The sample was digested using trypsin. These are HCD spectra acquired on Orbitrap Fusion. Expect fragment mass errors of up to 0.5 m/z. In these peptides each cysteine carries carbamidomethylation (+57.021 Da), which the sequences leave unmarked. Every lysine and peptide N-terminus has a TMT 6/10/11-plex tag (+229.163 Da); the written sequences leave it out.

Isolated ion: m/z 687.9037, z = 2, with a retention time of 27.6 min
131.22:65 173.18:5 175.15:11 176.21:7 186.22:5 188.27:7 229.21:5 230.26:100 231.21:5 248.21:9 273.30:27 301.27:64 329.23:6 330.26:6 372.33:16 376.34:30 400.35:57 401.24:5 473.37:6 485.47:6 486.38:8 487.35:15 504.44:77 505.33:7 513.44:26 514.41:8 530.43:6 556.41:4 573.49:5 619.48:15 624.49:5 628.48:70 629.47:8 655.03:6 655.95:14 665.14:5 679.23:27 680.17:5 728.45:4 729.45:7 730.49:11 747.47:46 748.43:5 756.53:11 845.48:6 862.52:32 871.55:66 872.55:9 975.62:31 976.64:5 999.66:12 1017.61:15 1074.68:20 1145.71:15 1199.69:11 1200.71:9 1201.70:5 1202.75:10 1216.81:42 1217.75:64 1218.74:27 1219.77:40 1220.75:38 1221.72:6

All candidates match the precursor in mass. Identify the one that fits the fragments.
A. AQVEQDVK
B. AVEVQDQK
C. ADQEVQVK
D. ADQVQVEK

Option B, AVEVQDQK. Count the b and y ions that match: 5 for A, 12 for B, 4 for C and 5 for D.

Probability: 99%
Peak identities: a1 = 273.30, b1 = 301.27, a2 = 372.33, y1 = 376.34, b2 = 400.35, b2 isotope = 401.24, y2-H2O = 486.38, y2-NH3 = 487.35, y2 = 504.44, y2 isotope = 505.33, y3 = 619.48, b4 = 628.48, b4 isotope = 629.47, precursor-H2O++ = 679.23, a5 = 728.45, y4-H2O = 729.45, y4-NH3 = 730.49, y4 = 747.47, y4 isotope = 748.43, b5 = 756.53, b6 = 871.55, b6 isotope = 872.55, y6 = 975.62, y6 isotope = 976.64, b7 = 999.66, y7 = 1074.68